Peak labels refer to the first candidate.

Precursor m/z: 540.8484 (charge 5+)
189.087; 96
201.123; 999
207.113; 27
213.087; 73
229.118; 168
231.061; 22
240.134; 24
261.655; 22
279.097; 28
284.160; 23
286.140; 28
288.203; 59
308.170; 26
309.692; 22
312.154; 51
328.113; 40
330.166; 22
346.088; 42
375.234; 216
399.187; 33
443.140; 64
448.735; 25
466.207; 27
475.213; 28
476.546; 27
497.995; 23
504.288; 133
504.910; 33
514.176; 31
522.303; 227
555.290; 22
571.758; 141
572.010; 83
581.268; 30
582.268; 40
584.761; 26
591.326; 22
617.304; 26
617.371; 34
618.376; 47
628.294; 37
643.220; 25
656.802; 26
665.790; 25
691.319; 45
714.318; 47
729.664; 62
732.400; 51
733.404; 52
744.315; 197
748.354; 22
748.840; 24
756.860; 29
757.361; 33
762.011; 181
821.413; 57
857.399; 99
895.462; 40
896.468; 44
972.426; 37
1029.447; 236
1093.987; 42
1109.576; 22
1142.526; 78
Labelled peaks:
288.20: y2
375.23: y3
522.30: y4
261.66: y4++
857.40: y6
972.43: y7
1029.45: y8
1142.53: y9
757.36: y12++
821.41: y13++
691.32: y17+++
1093.99: y18++
729.66: y18+++
762.01: y19+++
229.12: b2
330.17: b3
504.29: y4-H2O
748.35: y12-H2O++
748.84: y12-NH3++
312.15: b3-H2O
399.19: b4-H2O
201.12: a2
189.09: internal TS
213.09: internal PD
231.06: internal DD
286.14: internal TSP
328.11: internal PDD
346.09: internal DDD
443.14: internal PDDD
514.18: internal PDDDA
643.22: internal PDDDAE
Best hit: DLTSPDDDAEKENKLGDIC[Cysteinyl]FSLR
Probability: 90%
Modifications: cysteinylation on C19 | Chemical formula: C111H178N30O44S2 | Error: +0.1 ppm | Matched intensity: 71% | Cleavages seen: 14 of 22 | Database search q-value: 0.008

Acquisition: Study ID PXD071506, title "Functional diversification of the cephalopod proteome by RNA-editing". Species in the dataset: Homo sapiens and Doryteuthis pealeii. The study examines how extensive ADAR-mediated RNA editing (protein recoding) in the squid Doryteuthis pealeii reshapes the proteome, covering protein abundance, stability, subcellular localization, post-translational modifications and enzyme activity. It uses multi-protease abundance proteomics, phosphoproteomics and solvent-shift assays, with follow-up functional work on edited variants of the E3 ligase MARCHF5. enzyme=trypsin. These are HCD spectra acquired on Orbitrap Exploris 480.